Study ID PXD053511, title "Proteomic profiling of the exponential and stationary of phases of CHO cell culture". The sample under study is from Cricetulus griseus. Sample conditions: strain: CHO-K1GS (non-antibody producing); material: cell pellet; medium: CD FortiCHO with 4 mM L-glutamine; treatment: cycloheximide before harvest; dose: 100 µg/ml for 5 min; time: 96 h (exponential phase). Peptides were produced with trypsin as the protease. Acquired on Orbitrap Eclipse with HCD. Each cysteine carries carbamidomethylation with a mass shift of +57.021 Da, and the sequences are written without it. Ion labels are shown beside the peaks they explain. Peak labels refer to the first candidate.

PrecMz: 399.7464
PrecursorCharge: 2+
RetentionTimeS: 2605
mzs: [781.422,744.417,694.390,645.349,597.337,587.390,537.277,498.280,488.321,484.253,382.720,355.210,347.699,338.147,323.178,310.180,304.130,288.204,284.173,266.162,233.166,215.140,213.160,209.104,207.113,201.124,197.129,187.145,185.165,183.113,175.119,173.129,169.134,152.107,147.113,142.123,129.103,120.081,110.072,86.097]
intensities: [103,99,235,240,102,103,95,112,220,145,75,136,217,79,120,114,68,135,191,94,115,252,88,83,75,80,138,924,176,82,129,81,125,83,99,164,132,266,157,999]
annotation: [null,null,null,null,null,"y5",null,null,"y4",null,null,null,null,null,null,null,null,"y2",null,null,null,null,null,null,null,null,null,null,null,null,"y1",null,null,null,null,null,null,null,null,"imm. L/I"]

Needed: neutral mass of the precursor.
797.478 Da, from (m/z − 1.00728) × 2.

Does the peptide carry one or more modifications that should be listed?
Nope.

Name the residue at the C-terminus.
It is arginine (R).

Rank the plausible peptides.
NPVSLLR (0.98)
Likely co-fragmented peptide: LTISSPLEAHK (3+, m/z 399.23): y1 147.11, b2 215.14, y2 284.17, y3 355.21, y4 484.25, y5 597.34, y6 694.39, y7 781.42